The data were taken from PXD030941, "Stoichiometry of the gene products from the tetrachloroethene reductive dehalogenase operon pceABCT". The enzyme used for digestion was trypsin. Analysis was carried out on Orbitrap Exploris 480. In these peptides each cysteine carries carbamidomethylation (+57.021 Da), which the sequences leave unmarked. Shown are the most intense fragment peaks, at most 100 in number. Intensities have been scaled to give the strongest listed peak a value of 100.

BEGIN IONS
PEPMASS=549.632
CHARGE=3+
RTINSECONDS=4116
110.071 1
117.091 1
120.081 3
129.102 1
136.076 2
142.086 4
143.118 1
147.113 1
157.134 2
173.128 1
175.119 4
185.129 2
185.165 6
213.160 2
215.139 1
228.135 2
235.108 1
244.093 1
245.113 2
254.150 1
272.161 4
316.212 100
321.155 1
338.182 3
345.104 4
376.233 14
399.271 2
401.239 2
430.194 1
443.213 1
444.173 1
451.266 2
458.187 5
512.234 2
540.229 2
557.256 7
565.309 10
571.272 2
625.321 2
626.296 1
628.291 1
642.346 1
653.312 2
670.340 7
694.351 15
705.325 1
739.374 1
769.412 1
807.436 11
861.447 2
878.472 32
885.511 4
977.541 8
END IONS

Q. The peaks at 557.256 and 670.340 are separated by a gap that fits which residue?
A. A gap of 113.084 fits leucine or isoleucine (L/I), residue mass 113.084.

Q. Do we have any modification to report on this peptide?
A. None to report.

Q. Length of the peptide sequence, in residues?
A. 14 residues long.

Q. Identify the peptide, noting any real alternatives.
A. LVDDNIVALENIYR, near certain

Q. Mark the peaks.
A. 136.076 [Imm-Y] | 157.134 [internal AL-CO] | 175.119 [y1] | 185.129 [internal AL] | 185.165 [a2] | 213.160 [b2] | 228.135 [internal NI] | 244.093 [internal EN] | 321.155 [y2-NH3] | 338.182 [y2] | 345.104 [internal DDN] | 443.213 [b4] | 444.173 [internal VDDN] | 451.266 [y3] | 458.187 [internal DDNI] | 540.229 [b5-NH3] | 557.256 [b5] | 565.309 [y4] | 642.346 [a6] | 653.312 [b6-NH3] | 670.340 [b6] | 694.351 [y5] | 769.412 [b7] | 807.436 [y6] | 861.447 [y7-NH3] | 878.472 [y7] | 977.541 [y8]